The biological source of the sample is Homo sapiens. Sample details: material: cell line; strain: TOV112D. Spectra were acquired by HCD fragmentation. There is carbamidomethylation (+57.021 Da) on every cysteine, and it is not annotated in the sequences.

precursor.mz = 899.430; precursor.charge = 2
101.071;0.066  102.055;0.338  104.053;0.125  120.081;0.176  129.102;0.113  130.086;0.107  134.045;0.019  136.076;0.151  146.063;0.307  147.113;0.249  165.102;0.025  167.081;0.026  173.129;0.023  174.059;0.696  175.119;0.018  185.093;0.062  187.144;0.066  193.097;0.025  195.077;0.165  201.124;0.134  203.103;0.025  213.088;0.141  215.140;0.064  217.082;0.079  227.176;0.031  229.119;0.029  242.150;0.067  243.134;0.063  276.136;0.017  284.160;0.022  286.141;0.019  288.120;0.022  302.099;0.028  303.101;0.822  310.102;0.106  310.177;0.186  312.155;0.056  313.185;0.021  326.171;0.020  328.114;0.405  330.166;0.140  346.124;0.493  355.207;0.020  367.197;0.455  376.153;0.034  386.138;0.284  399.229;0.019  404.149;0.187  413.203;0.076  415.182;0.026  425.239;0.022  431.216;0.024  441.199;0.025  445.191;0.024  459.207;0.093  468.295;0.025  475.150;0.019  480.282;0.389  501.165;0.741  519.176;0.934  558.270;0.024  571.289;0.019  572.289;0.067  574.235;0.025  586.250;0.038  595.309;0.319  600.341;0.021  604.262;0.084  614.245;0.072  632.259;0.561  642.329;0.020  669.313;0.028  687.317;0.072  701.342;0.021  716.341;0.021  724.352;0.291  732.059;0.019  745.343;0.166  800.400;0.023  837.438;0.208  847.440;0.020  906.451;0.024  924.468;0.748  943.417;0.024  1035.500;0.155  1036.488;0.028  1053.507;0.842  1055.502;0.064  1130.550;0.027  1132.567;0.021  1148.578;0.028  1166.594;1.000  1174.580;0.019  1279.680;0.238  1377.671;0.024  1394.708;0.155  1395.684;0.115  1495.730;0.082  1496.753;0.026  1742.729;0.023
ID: (ac)-METDILESLEDLGYK - confident
Modified residues: acetylation on the N-terminus
Elemental formula: C78H124N16O30S
Monoisotopic mass: 1796.8390 Da
Cleavages seen: 14 of 14
From protein: Protein FAM98A (FAM98A, Q8NCA5)
Location: 6-20
Taxon: Homo sapiens
Neutral mass: 1796.845 Da
Residues whose order the peaks leave open: none
Fragment ions: 102.06 -> imm(E); 104.05 -> imm(M); 129.10 -> y(1)-H2O; 130.09 -> y(1)-NH3; 136.08 -> imm(Y); 146.06 -> a(1); 147.11 -> y(1); 173.13 -> int(SL-CO); 174.06 -> b(1); 201.12 -> int(SL); 215.14 -> int(LE-CO); 217.08 -> int(TD); 227.18 -> int(IL); 229.12 -> int(DI); 243.13 -> int(LE); 286.14 -> int(DLG); 303.10 -> b(2); 310.18 -> y(2); 312.16 -> int(TDI-H2O); 328.11 -> int(ETD-H2O); 330.17 -> int(TDI); 346.12 -> int(ETD); 367.20 -> y(3); 376.15 -> a(3); 386.14 -> b(3)-H2O; 404.15 -> b(3); 415.18 -> int(EDLG); 445.19 -> int(SLED); 459.21 -> int(ETDI); 480.28 -> y(4); 501.17 -> b(4)-H2O; 519.18 -> b(4); 595.31 -> y(5); 604.26 -> a(5); 614.25 -> b(5)-H2O; 632.26 -> b(5); 724.35 -> y(6); 745.34 -> b(6); 837.44 -> y(7); 906.45 -> y(8)-H2O; 924.47 -> y(8); 943.42 -> b(8)-H2O; 1035.50 -> y(9)-H2O; 1036.49 -> y(9)-NH3; 1053.51 -> y(9); 1148.58 -> y(10)-H2O; 1166.59 -> y(10); 1279.68 -> y(11); 1377.67 -> y(12)-NH3; 1394.71 -> y(12)